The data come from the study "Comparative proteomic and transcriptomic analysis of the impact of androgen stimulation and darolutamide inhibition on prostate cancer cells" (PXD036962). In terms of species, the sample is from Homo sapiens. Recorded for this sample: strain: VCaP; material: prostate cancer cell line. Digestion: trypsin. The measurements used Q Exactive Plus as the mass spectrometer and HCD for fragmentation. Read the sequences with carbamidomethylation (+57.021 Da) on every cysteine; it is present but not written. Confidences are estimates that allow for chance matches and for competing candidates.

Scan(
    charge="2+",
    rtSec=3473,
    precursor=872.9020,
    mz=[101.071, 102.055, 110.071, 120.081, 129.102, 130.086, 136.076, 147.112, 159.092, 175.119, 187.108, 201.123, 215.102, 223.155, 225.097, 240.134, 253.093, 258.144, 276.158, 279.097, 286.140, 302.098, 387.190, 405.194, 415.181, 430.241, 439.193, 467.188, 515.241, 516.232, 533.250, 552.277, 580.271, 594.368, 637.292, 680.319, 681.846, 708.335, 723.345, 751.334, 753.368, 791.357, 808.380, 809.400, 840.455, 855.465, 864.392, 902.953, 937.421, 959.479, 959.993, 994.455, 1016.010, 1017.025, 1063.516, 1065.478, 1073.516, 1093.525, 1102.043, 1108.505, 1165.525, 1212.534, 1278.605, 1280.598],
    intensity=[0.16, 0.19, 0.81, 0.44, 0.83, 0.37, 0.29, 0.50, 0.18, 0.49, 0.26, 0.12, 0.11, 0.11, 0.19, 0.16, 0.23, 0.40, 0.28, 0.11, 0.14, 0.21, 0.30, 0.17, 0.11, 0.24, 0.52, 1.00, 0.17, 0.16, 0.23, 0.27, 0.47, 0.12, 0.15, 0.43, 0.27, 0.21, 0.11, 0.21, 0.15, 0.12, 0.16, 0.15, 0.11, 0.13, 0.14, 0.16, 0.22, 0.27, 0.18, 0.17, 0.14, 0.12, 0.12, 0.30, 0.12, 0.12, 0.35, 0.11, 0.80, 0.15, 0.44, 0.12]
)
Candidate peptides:
1) DVDHLGNWQFQEEK | 0.99
Modified residues: none
Elemental formula: C77H109N21O26
Monoisotopic mass: 1743.7853 Da
Error: +2.4 ppm
Intensity explained: 71%
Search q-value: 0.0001
Protein match: Ubiquitin carboxyl-terminal hydrolase 40 (USP40, Q9NVE5)
Species: Homo sapiens
Peaks accounted for: 101.071: immonium Q; 102.055: immonium E; 110.071: immonium H; 120.081: immonium F; 129.102: y1-H2O; 130.086: y1-NH3; 147.112: y1; 159.092: immonium W; 187.108: a2; 215.102: b2; 225.097: internal DH-CO; 253.093: internal DH; 258.144: y2-H2O; 276.158: y2; 387.190: y3-H2O; 405.194: y3; 439.193: a4; 467.188: b4; 515.241: y4-H2O; 516.232: y4-NH3; 533.250: y4; 552.277: a5; 580.271: b5; 637.292: b6; 680.319: y5; 708.335: y11++; 751.334: b7; 791.357: y6-NH3; 808.380: y6; 864.392: parent-NH3++; 937.421: b8; 994.455: y7; 1065.478: b9; 1108.505: y8; 1165.525: y9; 1212.534: b10; 1278.605: y10